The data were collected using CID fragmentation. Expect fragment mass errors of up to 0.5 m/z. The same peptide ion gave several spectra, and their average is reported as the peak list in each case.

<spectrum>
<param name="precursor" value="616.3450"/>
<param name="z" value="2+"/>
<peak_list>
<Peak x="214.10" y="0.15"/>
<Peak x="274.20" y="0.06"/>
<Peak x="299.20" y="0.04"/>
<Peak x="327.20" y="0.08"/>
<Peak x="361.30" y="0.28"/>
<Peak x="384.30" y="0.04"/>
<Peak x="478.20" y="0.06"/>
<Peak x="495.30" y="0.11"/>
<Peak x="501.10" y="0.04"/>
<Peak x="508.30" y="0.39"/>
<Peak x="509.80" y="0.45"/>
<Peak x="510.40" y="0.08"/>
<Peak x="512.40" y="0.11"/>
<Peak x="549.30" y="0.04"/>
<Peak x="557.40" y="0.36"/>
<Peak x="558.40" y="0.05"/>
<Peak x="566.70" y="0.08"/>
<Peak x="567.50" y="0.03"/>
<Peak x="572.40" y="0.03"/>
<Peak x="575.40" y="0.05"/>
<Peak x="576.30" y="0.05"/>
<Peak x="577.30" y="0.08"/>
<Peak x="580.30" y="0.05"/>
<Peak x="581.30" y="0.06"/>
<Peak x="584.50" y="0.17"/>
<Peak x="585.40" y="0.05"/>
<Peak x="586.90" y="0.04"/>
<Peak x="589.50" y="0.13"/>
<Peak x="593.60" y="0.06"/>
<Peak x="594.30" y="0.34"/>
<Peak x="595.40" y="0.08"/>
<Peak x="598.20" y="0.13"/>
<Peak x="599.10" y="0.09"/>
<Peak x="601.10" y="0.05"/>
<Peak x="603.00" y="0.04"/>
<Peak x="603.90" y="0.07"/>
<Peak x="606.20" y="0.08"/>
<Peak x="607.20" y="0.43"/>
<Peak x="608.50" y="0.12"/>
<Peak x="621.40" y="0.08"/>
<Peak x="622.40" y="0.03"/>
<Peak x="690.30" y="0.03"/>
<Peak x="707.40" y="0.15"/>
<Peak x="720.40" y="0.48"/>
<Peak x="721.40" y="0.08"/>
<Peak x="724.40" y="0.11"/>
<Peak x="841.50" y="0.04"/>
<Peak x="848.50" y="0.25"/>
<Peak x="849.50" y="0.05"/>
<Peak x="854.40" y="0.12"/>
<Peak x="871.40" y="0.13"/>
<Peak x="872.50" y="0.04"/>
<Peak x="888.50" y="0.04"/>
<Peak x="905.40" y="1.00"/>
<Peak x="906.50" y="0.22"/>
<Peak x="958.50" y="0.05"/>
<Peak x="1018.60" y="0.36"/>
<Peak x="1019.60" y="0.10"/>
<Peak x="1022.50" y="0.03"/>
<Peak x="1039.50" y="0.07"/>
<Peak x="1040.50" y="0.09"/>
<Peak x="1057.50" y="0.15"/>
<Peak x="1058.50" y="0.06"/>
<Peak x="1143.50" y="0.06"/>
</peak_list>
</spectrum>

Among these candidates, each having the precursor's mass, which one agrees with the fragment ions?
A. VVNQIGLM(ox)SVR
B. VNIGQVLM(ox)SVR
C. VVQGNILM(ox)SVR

B fits best. Number of matched b and y ions: 9 for A, 18 for B and 13 for C.

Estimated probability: 99%
Peaks accounted for: 214.10: b2; 274.20: y2; 299.20: a3; 327.20: b3; 361.30: y3; 384.30: b4; 495.30: b5-NH3; 508.30: y4; 509.80: y9++; 512.40: b5; 594.30: b6-NH3; 595.40: b6-NH3 iso1; 607.20: parent-H2O++; 621.40: y5; 622.40: y5 iso1; 707.40: b7-NH3; 720.40: y6; 721.40: y6 iso1; 724.40: b7; 848.50: y7; 849.50: y7 iso1; 854.40: b8-NH3; 871.40: b8; 872.50: b8 iso1; 888.50: y8-NH3; 905.40: y8; 906.50: y8 iso1; 958.50: b9; 1018.60: y9; 1019.60: y9 iso1; 1039.50: b10-H2O; 1040.50: b10-NH3; 1057.50: b10; 1058.50: b10 iso1